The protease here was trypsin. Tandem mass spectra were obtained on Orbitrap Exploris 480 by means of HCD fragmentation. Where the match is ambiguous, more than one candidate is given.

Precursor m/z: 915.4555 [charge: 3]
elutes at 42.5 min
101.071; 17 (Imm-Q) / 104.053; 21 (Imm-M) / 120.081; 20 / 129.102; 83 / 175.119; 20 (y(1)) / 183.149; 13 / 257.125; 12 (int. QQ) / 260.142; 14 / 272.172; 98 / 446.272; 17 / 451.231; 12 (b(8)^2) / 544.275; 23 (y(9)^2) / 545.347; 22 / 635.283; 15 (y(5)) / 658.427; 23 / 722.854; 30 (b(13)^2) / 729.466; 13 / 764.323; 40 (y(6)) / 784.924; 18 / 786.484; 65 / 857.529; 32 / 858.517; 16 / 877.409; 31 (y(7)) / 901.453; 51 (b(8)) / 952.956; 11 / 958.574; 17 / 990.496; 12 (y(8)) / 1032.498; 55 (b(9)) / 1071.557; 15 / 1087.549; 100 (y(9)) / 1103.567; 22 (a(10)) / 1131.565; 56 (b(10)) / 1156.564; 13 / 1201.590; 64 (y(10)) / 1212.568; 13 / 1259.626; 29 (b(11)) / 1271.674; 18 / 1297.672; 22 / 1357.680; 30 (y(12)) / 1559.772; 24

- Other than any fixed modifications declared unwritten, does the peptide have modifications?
  No, none.

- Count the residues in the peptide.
  24 residues long.

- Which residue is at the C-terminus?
  Arginine, symbol R.

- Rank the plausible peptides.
  NALRVSMEMVQQGVNPLIEEEMAR [firm]